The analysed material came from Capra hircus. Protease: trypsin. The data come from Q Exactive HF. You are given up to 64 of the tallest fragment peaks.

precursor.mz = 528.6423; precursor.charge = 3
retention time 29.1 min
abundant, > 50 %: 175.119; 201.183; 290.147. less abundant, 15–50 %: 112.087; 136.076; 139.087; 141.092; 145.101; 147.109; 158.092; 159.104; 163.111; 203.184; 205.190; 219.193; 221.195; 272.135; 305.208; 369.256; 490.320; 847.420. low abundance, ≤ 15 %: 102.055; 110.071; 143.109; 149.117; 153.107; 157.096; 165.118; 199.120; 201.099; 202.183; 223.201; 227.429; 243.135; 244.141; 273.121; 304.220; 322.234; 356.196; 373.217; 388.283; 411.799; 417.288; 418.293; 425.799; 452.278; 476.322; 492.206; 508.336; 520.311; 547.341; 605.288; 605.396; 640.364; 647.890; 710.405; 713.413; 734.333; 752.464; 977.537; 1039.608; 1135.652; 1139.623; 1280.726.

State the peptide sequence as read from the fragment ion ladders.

Precursor record: m/z 528.6423 | charge 3+ | neutral mass 1582.905 Da.

y series read C-terminus first; origin at water plus a proton (19.018):
y1 175.119: +156.101 = R
y2 290.147: +115.028 = D
y4 492.206: +202.059 = a gap that fits A + M, or D + S (order open)
y5 605.288: +113.082 = L/I
y6 734.333: +129.045 = E
y7 847.420: +113.087 = L/I
From the last y ion up to MH+: 736.49 = K(+304.21) with the terminal +304.21

Reading, N- to C-terminus: [iTRAQ8plex]-K[iTRAQ8plex]LEL<202.059>DR (unresolved stretches are given as masses). Any L could be I.

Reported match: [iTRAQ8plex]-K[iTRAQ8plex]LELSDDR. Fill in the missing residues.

SD accounts for the 202.059 gap (calc. 202.059).
Whole peptide: calculated 1582.914 Da, measured 1582.905.

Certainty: secure, 99%
What each peak is:
ion	m/z
y1	175.119
y2	290.147
b1++	369.256
b3++	490.320
y7	847.420
y1-NH3	158.092
y2-H2O	272.135
immonium R-NH3	112.087
y5	605.288
b2++	425.799
y2-NH3	273.121
immonium E	102.055
y4	492.206
y6	734.333
b2-NH3++	417.288
b6++	647.890